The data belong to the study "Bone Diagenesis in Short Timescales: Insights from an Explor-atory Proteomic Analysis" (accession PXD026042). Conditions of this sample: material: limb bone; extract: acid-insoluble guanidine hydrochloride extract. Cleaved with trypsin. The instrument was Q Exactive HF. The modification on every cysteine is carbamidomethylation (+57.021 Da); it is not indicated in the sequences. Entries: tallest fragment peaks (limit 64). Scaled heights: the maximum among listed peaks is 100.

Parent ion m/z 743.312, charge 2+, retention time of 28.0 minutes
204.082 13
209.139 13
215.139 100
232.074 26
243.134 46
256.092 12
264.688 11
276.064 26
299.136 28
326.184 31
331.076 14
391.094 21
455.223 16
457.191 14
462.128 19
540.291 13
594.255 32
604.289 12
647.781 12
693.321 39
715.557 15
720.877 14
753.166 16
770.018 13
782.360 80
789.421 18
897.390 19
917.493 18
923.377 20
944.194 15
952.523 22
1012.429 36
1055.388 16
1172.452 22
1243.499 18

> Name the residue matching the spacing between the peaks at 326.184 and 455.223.
gap=129.039; residue=glutamate (E); residue mass=129.043

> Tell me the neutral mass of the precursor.
Using (m/z − 1.00728) × 2, the mass is 1484.609 Da.

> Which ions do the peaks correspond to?
y3+ +HVA (326.184), y4+ +E (455.223), y7+ +PET (782.360), y8+ +D (897.390), y9+ +D (1012.429), y10+ +C (1172.452), y11+ +A (1243.499), b2+ +EL (243.134), a2+ (215.139), int AC-CO (204.082), int AC (232.074), int CD (276.064), int CDD (391.094), int PETE (457.191), int ACDD (462.128), int PETEH (594.255), int PETEHV (693.321)

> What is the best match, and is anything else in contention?
ELACDDPETEHVA
P(correct): 0.99

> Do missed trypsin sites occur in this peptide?
No.

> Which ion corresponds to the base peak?
The ion at m/z 215.139 is a2+, corresponding to the first 2 residues (EL), charge 1+, minus CO.